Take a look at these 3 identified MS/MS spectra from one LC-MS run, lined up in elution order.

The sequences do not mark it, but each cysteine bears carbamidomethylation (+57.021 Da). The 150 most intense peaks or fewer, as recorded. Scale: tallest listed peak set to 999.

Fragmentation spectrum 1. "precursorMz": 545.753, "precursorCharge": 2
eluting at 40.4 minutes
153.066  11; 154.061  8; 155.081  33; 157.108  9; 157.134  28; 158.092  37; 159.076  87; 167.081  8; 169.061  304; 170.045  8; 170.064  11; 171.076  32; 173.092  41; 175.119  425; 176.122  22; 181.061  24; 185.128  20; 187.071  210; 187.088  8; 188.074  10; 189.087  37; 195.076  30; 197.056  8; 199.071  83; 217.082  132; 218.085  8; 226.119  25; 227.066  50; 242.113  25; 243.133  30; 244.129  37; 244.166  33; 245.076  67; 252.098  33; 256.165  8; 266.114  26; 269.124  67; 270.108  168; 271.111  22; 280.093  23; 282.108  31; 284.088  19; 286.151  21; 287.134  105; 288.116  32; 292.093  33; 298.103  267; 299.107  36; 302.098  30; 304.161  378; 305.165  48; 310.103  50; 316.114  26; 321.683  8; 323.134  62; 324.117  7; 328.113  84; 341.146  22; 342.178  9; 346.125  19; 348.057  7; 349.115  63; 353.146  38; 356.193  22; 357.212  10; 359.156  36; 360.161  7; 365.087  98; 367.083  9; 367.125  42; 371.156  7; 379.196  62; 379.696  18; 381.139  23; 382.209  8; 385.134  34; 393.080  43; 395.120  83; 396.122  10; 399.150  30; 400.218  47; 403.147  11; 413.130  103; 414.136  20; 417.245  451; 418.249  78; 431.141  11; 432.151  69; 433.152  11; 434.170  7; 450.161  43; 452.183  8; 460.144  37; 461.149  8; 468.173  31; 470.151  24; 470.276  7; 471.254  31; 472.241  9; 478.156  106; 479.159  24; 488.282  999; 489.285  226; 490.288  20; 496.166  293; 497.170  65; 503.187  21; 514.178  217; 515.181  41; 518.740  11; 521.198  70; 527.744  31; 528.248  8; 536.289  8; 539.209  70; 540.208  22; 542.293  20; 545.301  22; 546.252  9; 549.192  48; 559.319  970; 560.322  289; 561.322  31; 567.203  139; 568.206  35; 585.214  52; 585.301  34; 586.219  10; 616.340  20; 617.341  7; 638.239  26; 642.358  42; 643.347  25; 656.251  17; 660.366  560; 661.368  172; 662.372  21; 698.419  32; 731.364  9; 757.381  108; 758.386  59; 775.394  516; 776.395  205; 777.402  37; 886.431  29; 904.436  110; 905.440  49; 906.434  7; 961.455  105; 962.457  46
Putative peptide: EGEDTAAIER [firm]
Marked peaks:
175.119: y1
304.161: y2
417.245: y3
488.282: y4
559.319: y5
660.366: y6
775.394: y7
904.436: y8
961.455: y9
187.071: b2
316.114: b3
431.141: b4
157.108: y1-H2O
158.092: y1-NH3
286.151: y2-H2O
287.134: y2-NH3
400.218: y3-NH3
470.276: y4-H2O
471.254: y4-NH3
542.293: y5-NH3
642.358: y6-H2O
321.683: y6-H2O 2+
757.381: y7-H2O
379.196: y7-H2O 2+
886.431: y8-H2O
169.061: b2-H2O
298.103: b3-H2O
413.130: b4-H2O
514.178: b5-H2O
585.214: b6-H2O
656.251: b7-H2O
159.076: a2
288.116: a3
403.147: a4
155.081: internal TA-H2O
157.134: internal AI-CO
173.092: internal TA
185.128: internal AI
189.087: internal DT-CO
199.071: internal DT-H2O
217.082: internal DT
226.119: internal TAA-H2O
227.066: internal ED-H2O
243.133: internal IE
244.129: internal TAA
245.076: internal ED
256.165: internal AAI
284.088: internal GED-H2O
302.098: internal GED
328.113: internal EDT-H2O
346.125: internal EDT
357.212: internal TAAI
359.156: internal DTAA
170.064: b2-H2O M+1
176.122: y1 M+1
188.074: b2 M+1
218.085: internal DT M+1
299.107: b3-H2O M+1
305.165: y2 M+1
360.161: internal DTAA M+1
379.696: y7-H2O 2+ M+1
414.136: b4-H2O M+1
418.249: y3 M+1
489.285: y4 M+1
490.288: y4 M+2
515.181: b5-H2O M+1
560.322: y5 M+1
561.322: y5 M+2
586.219: b6-H2O M+1
661.368: y6 M+1
662.372: y6 M+2
758.386: y7-H2O M+1
776.395: y7 M+1
777.402: y7 M+2
905.440: y8 M+1
962.457: y9 M+1

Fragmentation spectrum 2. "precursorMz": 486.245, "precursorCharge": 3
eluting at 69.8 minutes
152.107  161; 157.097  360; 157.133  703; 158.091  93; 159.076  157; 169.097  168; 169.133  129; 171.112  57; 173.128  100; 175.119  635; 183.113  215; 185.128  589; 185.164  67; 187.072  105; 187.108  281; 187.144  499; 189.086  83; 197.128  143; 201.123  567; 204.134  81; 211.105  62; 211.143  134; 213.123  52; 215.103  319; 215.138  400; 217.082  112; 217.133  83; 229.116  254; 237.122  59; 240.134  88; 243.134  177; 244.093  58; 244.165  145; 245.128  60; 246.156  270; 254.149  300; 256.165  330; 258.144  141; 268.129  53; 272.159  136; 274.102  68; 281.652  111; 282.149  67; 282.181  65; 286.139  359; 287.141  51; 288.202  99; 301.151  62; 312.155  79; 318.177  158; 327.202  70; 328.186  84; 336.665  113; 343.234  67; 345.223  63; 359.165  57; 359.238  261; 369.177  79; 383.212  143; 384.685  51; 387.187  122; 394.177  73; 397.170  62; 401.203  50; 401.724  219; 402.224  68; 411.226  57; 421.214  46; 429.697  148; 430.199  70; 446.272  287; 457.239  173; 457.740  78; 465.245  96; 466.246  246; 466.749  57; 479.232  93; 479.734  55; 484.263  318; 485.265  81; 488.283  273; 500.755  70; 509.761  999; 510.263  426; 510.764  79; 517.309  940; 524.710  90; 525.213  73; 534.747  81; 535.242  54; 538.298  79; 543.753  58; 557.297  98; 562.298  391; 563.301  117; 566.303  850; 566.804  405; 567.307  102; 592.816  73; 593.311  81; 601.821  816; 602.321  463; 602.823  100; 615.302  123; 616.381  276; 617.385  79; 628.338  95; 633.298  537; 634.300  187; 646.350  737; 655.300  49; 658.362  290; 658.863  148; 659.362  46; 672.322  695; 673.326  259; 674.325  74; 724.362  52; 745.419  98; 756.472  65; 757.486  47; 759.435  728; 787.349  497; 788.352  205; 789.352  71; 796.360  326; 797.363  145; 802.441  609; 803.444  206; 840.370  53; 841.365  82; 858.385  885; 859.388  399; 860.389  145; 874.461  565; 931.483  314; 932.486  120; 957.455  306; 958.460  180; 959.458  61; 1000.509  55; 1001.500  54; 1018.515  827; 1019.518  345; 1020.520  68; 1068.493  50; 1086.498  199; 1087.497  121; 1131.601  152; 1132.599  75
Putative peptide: LTGVEVADGMTHAR [firm]
Marked peaks:
175.119: y1
246.156: y2
383.212: y3
484.263: y4
615.302: y5
672.322: y6
336.665: y6 2+
787.349: y7
394.177: y7 2+
858.385: y8
429.697: y8 2+
957.455: y9
479.232: y9 2+
1086.498: y10
543.753: y10 2+
215.138: b2
272.159: b3
158.091: y1-NH3
466.246: y4-H2O
655.300: y6-NH3
840.370: y8-H2O
841.365: y8-NH3
1068.493: y10-H2O
534.747: y10-H2O 2+
535.242: y10-NH3 2+
197.128: b2-H2O
254.149: b3-H2O
187.144: a2
244.165: a3
240.134: internal TGV-H2O
244.093: internal ADG
258.144: internal TGV
268.129: internal GVE-H2O
286.139: internal GVE
328.186: internal VEV
387.187: internal TGVE
287.141: internal GVE M+1
430.199: y8 2+ M+1
479.734: y9 2+ M+1
485.265: y4 M+1
673.326: y6 M+1
674.325: y6 M+2
788.352: y7 M+1
789.352: y7 M+2
859.388: y8 M+1
860.389: y8 M+2
958.460: y9 M+1
959.458: y9 M+2
1087.497: y10 M+1

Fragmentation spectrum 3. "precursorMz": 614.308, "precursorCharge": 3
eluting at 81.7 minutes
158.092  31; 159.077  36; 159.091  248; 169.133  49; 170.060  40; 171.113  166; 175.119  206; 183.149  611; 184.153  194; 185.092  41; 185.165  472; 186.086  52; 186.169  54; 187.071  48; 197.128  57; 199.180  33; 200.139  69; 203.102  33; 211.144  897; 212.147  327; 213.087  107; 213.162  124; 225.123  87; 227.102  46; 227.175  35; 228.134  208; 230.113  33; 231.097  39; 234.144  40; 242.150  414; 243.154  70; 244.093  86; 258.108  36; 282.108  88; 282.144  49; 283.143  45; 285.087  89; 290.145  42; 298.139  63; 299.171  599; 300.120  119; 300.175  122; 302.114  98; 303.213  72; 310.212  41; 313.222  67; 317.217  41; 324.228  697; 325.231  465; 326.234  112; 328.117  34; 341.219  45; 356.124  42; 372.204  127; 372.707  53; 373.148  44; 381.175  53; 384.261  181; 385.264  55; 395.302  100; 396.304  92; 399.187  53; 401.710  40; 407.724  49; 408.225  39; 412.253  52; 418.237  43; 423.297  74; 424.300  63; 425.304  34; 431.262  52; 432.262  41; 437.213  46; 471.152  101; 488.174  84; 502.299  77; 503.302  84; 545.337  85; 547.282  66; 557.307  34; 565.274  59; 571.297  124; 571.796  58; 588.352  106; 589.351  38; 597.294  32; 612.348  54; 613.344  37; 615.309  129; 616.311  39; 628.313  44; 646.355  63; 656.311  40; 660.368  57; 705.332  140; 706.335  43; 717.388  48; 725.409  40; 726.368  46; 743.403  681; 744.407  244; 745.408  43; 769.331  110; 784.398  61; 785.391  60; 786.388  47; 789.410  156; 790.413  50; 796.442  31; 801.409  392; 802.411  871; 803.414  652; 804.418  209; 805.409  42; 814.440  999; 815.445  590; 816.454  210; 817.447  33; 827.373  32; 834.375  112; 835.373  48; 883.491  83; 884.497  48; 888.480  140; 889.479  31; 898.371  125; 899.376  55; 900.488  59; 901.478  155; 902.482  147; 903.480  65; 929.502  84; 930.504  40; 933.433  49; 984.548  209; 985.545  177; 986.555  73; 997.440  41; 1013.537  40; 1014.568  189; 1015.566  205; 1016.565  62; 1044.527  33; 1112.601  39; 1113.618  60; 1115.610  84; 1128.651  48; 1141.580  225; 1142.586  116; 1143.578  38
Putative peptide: LVWDADPDSVPVEDRK [firm]
Marked peaks:
303.213: y2
418.237: y3
547.282: y4
646.355: y5
743.403: y6
372.204: y6 2+
929.502: y8
1044.527: y9
1141.580: y10
571.297: y10 2+
213.162: b2
726.368: y6-NH3
185.165: a2
159.091: immonium W
186.169: a2 M+1
372.707: y6 2+ M+1
571.796: y10 2+ M+1
744.407: y6 M+1
745.408: y6 M+2
930.504: y8 M+1
1142.586: y10 M+1
Likely co-fragmented peptide: IGGLVEDGTLVR/2 at m/z 614.85, with b2 171.113, y1 175.119, b3 228.134, b4 341.219, y5 545.337, y6 660.368, y7 789.410, y8 888.480, y11 1115.610

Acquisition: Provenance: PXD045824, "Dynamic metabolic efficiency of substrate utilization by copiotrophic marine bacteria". Species in the dataset: Alteromonas macleodii and Ruegeria pomeroyi DSS-3. Sample conditions: strain: DSS-3; material: cells; medium: acetate. Cleaved with trypsin. Spectra from Orbitrap Fusion.